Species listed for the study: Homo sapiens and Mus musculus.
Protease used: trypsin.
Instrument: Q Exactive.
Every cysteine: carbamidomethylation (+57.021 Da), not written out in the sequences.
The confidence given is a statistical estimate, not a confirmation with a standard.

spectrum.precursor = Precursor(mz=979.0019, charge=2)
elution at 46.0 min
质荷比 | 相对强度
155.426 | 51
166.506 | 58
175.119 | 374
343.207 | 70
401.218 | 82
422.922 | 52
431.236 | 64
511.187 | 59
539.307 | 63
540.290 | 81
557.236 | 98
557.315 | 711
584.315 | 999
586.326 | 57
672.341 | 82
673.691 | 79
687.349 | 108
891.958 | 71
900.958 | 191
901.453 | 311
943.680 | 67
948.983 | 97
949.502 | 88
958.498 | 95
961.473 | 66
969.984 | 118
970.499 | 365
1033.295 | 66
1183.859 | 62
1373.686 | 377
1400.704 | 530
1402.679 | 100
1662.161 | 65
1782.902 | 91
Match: LARQDPQLHPEDPERR
Chance of being right: 0.90
Modified residues: none
Formula: C82H133N29O27
Precursor mass error: -1.7 ppm
Matched intensity: 66%
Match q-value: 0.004
Protein's organism: Homo sapiens
Peaks accounted for: y1 +R 175.119, y4 +PER 557.315, y5 +D 672.341, y11 1373.686, y11++ 687.349, b5 584.315, b12 1400.704, b15 +PER 1782.902, b15++ 891.958, y4-H2O 539.307, y4-NH3 540.290, parent-NH3++ 970.499